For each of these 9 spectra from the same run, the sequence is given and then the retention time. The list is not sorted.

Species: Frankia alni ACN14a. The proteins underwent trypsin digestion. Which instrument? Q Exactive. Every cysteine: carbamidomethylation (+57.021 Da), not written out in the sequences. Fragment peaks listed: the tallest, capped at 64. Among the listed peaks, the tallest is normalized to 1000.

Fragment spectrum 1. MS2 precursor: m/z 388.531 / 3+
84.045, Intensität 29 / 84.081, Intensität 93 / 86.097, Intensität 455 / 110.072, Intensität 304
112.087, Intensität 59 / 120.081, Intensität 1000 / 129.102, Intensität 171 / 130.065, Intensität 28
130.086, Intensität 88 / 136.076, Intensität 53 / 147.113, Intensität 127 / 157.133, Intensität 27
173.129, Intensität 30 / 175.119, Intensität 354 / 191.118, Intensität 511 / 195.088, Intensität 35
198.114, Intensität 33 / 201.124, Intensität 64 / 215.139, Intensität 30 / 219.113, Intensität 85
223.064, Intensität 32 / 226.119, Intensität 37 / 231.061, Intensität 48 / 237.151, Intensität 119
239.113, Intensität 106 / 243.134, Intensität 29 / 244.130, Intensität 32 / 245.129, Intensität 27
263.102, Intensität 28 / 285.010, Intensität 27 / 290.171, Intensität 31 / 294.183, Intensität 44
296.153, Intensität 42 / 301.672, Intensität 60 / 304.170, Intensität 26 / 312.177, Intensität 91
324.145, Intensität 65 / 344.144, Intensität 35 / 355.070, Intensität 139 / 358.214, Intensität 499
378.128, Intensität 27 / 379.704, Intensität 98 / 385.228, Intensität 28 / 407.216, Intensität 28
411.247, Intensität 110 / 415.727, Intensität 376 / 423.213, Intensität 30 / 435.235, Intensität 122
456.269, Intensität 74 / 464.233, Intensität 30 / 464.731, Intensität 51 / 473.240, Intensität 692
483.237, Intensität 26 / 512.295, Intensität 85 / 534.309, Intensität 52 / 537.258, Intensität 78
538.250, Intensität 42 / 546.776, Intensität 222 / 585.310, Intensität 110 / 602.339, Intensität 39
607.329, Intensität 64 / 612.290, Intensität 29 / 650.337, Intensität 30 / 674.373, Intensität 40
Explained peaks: immonium E-H2O = 84.05, immonium L/I = 86.10, immonium R-NH3 = 112.09, immonium F = 120.08, y1 = 175.12, a2 = 191.12, internal IE-CO = 215.14, b2 = 219.11, internal DD = 231.06, y4++ = 237.15, internal IE = 243.13, internal FD = 263.10, y5++ = 301.67, internal DDI = 344.14, y6++ = 358.21, internal FDD = 378.13, y3-NH3 = 385.23, y7-NH3++ = 407.22, y7++ = 415.73, y4-NH3 = 456.27, y8-H2O++ = 464.23, y8-NH3++ = 464.73, y8++ = 473.24, y9++ = 546.78, y5-NH3 = 585.31, y5 = 602.34
Sequence: AFDDIEAARR
Probability: 99%
RT (min): 25.6

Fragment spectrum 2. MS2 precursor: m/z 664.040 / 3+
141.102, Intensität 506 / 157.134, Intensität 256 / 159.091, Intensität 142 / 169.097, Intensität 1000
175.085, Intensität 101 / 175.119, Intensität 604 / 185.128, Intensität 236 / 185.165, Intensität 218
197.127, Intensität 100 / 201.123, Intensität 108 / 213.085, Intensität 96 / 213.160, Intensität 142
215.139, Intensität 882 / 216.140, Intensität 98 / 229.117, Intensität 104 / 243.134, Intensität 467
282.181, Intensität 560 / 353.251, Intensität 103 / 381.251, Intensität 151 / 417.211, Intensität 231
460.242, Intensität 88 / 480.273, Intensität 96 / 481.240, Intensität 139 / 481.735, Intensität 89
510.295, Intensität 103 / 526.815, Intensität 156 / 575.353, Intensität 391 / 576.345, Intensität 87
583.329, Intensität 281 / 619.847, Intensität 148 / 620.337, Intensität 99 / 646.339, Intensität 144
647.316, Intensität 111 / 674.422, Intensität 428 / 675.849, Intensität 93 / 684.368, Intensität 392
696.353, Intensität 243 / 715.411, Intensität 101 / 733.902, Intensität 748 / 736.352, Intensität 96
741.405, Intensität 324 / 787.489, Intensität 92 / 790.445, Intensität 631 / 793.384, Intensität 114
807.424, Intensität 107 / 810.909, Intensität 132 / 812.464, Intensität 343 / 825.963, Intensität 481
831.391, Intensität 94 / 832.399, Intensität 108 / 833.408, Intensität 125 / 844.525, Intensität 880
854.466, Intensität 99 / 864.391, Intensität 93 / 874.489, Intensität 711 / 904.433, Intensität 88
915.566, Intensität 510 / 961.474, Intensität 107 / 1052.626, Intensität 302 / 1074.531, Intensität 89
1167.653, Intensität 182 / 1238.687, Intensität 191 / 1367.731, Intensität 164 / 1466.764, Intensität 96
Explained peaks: internal PA-CO = 141.10, internal AI-CO = 157.13, internal PA = 169.10, y1 = 175.12, internal AI = 185.13, internal IV-CO = 185.17, internal TV = 201.12, internal IV = 213.16, a2 = 215.14, a2 M+1 = 216.14, internal VE = 229.12, b2 = 243.13, internal PAI = 282.18, internal PAIV = 381.25, internal PAIVE = 510.30, y10++ = 526.82, y5 = 575.35, y17+++ = 583.33, y12++ = 619.85, y6 = 674.42, y13-NH3++ = 675.85, y13++ = 684.37, y14++ = 733.90, y15++ = 790.45, y16++ = 825.96, y8 = 844.53, y17++ = 874.49, y9 = 915.57, y10 = 1052.63, y11 = 1167.65, y12 = 1238.69, y13 = 1367.73
Sequence: LEPAIVEADHAGIVSTVLR
Probability: 99%
RT (min): 52.4

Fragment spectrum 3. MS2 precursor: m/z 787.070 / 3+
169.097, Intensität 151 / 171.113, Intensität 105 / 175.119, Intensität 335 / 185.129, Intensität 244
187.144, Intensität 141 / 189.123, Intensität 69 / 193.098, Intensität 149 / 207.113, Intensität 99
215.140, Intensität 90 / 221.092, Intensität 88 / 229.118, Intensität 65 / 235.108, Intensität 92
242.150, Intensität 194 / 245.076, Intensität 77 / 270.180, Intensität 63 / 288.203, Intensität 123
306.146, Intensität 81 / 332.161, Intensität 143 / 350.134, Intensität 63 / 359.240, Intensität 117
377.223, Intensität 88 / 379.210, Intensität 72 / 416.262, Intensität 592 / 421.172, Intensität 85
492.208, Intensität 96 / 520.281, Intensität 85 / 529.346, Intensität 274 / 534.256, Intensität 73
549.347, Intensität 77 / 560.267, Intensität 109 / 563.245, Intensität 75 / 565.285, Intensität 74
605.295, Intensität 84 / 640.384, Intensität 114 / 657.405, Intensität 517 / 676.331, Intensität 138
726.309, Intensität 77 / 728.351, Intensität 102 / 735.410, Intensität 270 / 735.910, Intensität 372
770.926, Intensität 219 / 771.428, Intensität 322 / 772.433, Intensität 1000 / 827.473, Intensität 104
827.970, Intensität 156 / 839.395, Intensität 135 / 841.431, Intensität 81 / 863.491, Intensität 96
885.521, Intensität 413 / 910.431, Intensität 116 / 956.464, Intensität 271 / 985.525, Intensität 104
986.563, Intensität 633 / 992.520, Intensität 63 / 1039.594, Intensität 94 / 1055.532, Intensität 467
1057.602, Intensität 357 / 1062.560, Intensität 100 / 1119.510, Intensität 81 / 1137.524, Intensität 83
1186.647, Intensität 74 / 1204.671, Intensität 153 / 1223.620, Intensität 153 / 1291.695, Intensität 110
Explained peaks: internal LG = 171.11, y1 = 175.12, b2 = 185.13, internal TL-CO = 187.14, internal GY-CO = 193.10, internal AY-CO = 207.11, internal TL = 215.14, internal GY = 221.09, internal LD = 229.12, internal AY = 235.11, b3 = 242.15, y2 = 288.20, internal AAY = 306.15, internal GYE = 350.13, y3 = 359.24, y4 = 416.26, internal GYEA = 421.17, y5 = 529.35, b5 = 534.26, b6 = 605.30, y6-NH3 = 640.38, y6 = 657.41, b7 = 676.33, y7 = 772.43, b8 = 839.40, y8 = 885.52, b9 = 910.43, y9 = 986.56, y10-H2O = 1039.59, y10 = 1057.60, b12-H2O = 1137.52, y11 = 1204.67, y12 = 1291.70
Sequence: ALGYEAAYAGTSFATLDQLGALR
Probability: 99%
RT (min): 58.0

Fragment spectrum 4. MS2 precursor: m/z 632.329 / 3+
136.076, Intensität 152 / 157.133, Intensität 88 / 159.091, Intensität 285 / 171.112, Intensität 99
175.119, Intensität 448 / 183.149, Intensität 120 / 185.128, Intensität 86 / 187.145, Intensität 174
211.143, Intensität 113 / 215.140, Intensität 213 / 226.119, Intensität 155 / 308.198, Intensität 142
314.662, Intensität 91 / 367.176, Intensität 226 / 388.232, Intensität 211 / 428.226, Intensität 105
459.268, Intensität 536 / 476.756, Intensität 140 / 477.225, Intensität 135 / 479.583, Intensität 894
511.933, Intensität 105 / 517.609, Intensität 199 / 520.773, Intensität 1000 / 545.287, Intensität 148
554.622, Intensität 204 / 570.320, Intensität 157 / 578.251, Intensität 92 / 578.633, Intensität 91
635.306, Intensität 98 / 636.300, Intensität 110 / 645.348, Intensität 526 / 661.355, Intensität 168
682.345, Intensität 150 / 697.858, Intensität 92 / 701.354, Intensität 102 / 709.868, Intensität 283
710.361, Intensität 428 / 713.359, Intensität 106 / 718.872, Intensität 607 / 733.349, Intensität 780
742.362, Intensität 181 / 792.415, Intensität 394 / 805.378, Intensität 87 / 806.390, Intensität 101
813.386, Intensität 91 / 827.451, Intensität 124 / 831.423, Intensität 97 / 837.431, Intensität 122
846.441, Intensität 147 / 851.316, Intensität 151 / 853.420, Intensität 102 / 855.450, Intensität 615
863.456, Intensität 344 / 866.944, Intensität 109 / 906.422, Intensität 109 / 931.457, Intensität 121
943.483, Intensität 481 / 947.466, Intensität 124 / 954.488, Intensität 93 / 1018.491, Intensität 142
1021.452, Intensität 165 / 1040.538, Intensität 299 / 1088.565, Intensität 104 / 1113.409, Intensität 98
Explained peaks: y1 = 175.12, internal LPP = 308.20, y7++ = 367.18, b9++ = 428.23, b10++ = 476.76, b5 = 477.23, y10++ = 520.77, y6 = 636.30, y13++ = 661.36, y7 = 733.35, b8 = 742.36, a9 = 827.45, b9-H2O = 837.43, y8 = 846.44, b9 = 855.45, y9 = 943.48, y10 = 1040.54
Sequence: GHGPQPPALPPLPDSSTAR
Probability: 99%
RT (min): 39.6

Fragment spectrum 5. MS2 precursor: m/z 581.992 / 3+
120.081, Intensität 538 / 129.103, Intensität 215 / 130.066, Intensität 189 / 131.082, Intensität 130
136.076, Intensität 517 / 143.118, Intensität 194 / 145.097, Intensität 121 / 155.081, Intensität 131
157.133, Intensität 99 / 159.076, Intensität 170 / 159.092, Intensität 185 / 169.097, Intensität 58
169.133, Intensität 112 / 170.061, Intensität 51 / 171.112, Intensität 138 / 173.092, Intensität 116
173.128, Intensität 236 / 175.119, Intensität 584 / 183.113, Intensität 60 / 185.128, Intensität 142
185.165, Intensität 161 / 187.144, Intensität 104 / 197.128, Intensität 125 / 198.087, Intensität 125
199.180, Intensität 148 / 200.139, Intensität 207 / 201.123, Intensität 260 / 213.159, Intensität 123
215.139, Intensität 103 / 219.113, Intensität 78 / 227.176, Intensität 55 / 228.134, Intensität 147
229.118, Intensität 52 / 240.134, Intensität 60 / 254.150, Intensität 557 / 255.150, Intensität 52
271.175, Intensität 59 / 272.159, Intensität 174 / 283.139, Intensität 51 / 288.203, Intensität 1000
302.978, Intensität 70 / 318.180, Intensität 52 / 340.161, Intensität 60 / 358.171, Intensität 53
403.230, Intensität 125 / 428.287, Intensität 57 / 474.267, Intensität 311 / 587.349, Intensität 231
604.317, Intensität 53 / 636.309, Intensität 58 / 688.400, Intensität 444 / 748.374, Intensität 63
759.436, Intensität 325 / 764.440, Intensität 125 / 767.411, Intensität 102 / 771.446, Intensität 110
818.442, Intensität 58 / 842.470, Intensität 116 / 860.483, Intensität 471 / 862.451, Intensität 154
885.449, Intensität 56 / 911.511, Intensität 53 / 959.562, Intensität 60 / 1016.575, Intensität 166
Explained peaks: a2 = 131.08, internal TA-CO = 145.10, internal TA-H2O = 155.08, internal LA-CO = 157.13, b2 = 159.08, internal TA = 173.09, internal SL-CO = 173.13, y1 = 175.12, internal SL-H2O = 183.11, internal LA = 185.13, internal LV-CO = 185.17, internal TL-CO = 187.14, internal TL-H2O = 197.13, internal SL = 201.12, internal LV = 213.16, internal TL = 215.14, internal AGV = 228.13, internal DL = 229.12, b3-H2O = 254.15, y2-NH3 = 271.18, b3 = 272.16, y2 = 288.20, y3 = 403.23, y4 = 474.27, y5 = 587.35, y6 = 688.40, y7 = 759.44, b10-H2O = 767.41, y8-H2O = 842.47, y8 = 860.48, y10 = 1016.58
Sequence: ASLVGSAAAGVTATLADLR
Probability: 99%
RT (min): 57.6

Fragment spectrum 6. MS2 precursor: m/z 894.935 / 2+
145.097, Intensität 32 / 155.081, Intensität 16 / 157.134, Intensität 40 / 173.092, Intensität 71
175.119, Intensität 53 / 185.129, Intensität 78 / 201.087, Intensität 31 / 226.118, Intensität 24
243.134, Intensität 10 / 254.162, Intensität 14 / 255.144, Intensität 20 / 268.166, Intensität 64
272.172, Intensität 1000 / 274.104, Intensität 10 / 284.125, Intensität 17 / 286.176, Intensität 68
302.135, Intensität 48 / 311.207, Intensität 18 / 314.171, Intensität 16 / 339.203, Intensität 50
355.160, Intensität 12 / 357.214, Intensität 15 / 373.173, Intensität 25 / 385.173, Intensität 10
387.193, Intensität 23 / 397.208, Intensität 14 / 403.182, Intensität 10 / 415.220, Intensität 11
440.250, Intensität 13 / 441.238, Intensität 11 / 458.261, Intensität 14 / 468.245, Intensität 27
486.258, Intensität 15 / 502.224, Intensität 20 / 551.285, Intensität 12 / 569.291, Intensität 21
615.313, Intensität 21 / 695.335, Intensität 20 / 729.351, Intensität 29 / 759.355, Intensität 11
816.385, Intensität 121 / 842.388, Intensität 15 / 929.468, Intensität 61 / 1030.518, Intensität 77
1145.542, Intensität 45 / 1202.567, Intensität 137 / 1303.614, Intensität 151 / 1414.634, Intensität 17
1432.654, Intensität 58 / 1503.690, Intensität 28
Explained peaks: internal AT-CO = 145.10, internal AT-H2O = 155.08, a2 = 157.13, internal AT = 173.09, y1 = 175.12, b2 = 185.13, internal AE = 201.09, y2-H2O = 254.16, y2-NH3 = 255.14, b3-H2O = 268.17, y2 = 272.17, internal TGD = 274.10, internal TAE-H2O = 284.13, b3 = 286.18, internal TAE = 302.14, b4-H2O = 339.20, b4 = 357.21, internal ATAE = 373.17, internal TAET = 403.18, a5 = 458.26, b5-H2O = 468.25, b5 = 486.26, y4 = 502.22, b6-H2O = 569.29, y5 = 615.31, y6 = 729.35, b8 = 759.36, y7 = 816.39, b9-H2O = 842.39, y8 = 929.47, y9 = 1030.52, y10 = 1145.54, y11 = 1202.57, y12 = 1303.61, y13-H2O = 1414.63, y13 = 1432.65, y14 = 1503.69
Sequence: LATAETGDTLSNLDDPR
Probability: 99%
RT (min): 40.2

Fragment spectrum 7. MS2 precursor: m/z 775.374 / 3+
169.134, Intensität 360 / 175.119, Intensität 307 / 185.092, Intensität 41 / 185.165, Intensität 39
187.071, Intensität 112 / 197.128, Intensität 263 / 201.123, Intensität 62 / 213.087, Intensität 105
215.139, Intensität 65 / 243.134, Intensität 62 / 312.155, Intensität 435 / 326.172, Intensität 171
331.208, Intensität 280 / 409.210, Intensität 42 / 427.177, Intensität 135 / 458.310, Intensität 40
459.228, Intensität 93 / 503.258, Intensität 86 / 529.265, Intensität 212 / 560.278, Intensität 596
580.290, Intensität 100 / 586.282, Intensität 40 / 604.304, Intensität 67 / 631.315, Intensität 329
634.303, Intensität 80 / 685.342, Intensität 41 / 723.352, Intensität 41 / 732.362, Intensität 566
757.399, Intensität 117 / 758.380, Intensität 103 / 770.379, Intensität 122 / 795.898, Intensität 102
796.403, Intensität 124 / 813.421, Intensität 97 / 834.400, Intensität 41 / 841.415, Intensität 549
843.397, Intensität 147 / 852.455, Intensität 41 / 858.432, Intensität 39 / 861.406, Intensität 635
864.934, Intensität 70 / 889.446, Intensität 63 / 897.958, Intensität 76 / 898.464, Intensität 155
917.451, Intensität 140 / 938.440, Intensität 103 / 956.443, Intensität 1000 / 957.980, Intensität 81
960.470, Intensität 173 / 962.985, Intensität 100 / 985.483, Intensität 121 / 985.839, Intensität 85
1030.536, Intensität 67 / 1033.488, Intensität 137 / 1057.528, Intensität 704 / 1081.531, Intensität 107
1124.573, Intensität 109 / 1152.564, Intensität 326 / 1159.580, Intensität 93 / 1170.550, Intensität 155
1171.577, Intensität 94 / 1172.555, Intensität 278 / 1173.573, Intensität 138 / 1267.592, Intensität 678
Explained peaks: internal PV-CO = 169.13, y1 = 175.12, internal DP-CO = 185.09, b2 = 187.07, internal PV = 197.13, internal DP = 213.09, internal VDP = 312.16, internal PVE = 326.17, y3 = 331.21, internal PVDP = 409.21, y5 = 503.26, y11++ = 529.27, y6 = 560.28, y7 = 631.32, b13++ = 634.30, b15-H2O++ = 723.35, y8 = 732.36, a9 = 813.42, b9 = 841.42, y9-H2O = 843.40, y9 = 861.41, b10-H2O = 938.44, b10 = 956.44, y10 = 960.47, y11 = 1057.53, a12 = 1124.57, b12 = 1152.56, y12 = 1172.56, b13 = 1267.59
Sequence: DAGGDRLGVDPVDPVETAGGDVGR
Probability: 99%
RT (min): 44.8

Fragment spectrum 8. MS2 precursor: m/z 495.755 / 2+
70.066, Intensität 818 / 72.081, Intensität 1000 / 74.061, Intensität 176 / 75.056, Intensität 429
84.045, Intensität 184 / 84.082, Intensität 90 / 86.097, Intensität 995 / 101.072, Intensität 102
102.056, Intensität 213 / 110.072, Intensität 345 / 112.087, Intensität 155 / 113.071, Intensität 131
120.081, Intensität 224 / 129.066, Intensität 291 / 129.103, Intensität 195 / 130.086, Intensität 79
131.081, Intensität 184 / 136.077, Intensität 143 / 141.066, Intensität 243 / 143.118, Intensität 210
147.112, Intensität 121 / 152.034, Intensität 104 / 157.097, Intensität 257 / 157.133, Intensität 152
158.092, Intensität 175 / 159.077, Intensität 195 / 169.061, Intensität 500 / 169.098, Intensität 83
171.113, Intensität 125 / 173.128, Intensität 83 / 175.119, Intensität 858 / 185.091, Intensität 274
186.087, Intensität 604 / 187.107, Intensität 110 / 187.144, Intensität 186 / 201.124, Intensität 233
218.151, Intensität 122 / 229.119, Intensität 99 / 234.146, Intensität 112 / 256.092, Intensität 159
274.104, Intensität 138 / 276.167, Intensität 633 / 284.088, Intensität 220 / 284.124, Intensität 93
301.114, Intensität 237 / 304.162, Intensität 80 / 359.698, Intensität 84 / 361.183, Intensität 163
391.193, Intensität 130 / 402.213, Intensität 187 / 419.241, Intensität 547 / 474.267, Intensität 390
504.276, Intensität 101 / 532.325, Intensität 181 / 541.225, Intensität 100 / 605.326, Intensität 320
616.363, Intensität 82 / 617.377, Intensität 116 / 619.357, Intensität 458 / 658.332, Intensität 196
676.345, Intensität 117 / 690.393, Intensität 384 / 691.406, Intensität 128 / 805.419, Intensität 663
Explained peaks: immonium P = 70.07, immonium Q-NH3 = 84.05, immonium L/I = 86.10, immonium Q = 101.07, immonium R-NH3 = 112.09, immonium F = 120.08, internal AS-CO = 131.08, internal AS-H2O = 141.07, a2 = 158.09, internal AS = 159.08, b2-NH3 = 169.06, internal SL-CO = 173.13, y1 = 175.12, b2 = 186.09, internal SL = 201.12, internal DAS-H2O = 256.09, internal DAS = 274.10, b3-NH3 = 284.09, b3 = 301.11, y3-NH3 = 402.21, y3 = 419.24, y4 = 532.33, y5 = 619.36, y6 = 690.39, y7 = 805.42
Sequence: GQDASLPFR
Probability: 99%
RT (min): 35.9

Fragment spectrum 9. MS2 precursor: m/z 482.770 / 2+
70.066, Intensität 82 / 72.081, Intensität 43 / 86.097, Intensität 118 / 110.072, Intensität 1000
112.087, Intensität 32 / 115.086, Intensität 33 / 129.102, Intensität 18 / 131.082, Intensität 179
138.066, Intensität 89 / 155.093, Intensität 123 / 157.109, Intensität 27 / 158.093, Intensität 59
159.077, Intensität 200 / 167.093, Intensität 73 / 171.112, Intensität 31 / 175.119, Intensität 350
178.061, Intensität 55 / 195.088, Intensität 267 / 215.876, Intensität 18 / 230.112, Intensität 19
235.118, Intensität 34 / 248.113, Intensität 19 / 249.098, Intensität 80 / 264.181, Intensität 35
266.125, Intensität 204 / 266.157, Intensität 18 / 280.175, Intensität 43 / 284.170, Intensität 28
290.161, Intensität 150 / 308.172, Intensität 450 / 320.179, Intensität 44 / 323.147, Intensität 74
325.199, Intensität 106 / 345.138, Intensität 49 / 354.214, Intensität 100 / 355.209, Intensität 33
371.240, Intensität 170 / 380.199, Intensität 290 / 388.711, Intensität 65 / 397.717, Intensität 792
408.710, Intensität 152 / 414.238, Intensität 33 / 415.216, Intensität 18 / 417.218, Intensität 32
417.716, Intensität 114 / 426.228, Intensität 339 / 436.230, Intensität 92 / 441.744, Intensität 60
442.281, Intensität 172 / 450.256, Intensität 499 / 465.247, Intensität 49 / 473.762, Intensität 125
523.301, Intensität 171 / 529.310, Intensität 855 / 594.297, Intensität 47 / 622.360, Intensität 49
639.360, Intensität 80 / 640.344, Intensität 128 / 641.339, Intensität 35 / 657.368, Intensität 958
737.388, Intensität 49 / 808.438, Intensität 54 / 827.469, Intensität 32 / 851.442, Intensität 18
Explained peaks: immonium P = 70.07, immonium V = 72.08, immonium L/I = 86.10, immonium H = 110.07, immonium R-NH3 = 112.09, y1-H2O = 157.11, y1-NH3 = 158.09, internal GH-CO = 167.09, b2 = 171.11, y1 = 175.12, internal GH = 195.09, internal HQ = 266.13, a3 = 280.18, b3-H2O = 290.16, b3 = 308.17, y6-H2O++ = 320.18, internal GHQ = 323.15, y3-NH3 = 354.21, y3 = 371.24, y7-H2O++ = 388.71, y7++ = 397.72, y8-H2O++ = 417.22, y8-NH3++ = 417.72, y8++ = 426.23, b4 = 436.23, y4 = 442.28, p-H2O++ = 473.76, y5 = 529.31, b6 = 594.30, y6-H2O = 639.36, y6-NH3 = 640.34, y6 = 657.37, y8 = 851.44
Sequence: LGHQSAPVR
Probability: 99%
Likely interfering peptide: SAADVPAAHK (2+), giving b2 = 159.08, b3 = 230.11, y2 = 284.17, b4 = 345.14, y3 = 355.21, y5 = 523.30
RT (min): 9.2